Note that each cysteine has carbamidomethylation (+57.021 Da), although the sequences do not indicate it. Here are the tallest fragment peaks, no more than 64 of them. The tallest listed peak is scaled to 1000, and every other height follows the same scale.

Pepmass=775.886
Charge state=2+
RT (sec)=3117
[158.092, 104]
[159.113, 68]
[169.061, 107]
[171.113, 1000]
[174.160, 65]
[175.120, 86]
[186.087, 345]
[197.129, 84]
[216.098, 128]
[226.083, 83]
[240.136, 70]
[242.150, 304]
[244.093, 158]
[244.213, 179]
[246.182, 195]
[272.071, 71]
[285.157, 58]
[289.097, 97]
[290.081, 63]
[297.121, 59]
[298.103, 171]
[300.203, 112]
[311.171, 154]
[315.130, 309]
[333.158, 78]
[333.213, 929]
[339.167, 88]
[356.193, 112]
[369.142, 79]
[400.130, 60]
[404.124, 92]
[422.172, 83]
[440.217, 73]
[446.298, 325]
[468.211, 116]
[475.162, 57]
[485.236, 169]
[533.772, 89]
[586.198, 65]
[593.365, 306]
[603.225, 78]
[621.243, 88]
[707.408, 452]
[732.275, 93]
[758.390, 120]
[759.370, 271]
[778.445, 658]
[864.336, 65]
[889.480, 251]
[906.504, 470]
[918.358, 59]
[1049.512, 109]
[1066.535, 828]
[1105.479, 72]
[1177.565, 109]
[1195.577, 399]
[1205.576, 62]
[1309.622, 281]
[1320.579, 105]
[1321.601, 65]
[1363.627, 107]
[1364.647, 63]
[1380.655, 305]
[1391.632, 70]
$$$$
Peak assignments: 246.18: y2; 333.21: y3; 446.30: y4; 593.37: y5; 707.41: y6; 778.45: y7; 906.50: y8; 1066.54: y9; 533.77: y9 2+; 1195.58: y10; 1309.62: y11; 1380.66: y12; 171.11: b2; 242.15: b3; 356.19: b4; 485.24: b5; 1105.48: b10; 889.48: y8-NH3; 1049.51: y9-NH3; 1177.57: y10-H2O; 1363.63: y12-NH3; 339.17: b4-NH3; 468.21: b5-NH3; 158.09: AN-CO internal; 186.09: AN internal; 216.10: NE-CO internal; 226.08: NE-H2O internal; 244.09: NE internal; 272.07: EC-H2O internal; 285.16: VAN internal; 289.10: CQ internal; 290.08: EC internal; 297.12: ANE-H2O internal; 315.13: ANE internal; 333.16: ANF internal; 404.12: NEC internal; 475.16: ANEC internal
Suggested sequence: AVANECQANFISVK
Confidence in the match: high
PTMs: only the fixed ones
Formula: C66H107N19O22S
Bond coverage: 11 of 13
Protein match: Cell division cycle protein 48, putative (EHI_045120, C4LTC5)
Position in protein: 518-531
Protein's organism: Entamoeba histolytica
Precursor neutral mass: 1549.757 Da
Order not fixed by the main ion series: A1-V2, V13-K14

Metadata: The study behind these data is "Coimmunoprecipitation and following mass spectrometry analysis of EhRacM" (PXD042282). The analysed material came from Entamoeba histolytica HM-1:IMSS. Sample conditions: strain: HM-1:IMSS; material: trophozoites; genotype: HA-EhRacM overexpression; treatment: DSP crosslinking; medium: BIS medium; extract: anti-HA co-immunoprecipitation eluate. The protease here was trypsin. The spectra were recorded on Orbitrap Fusion Lumos.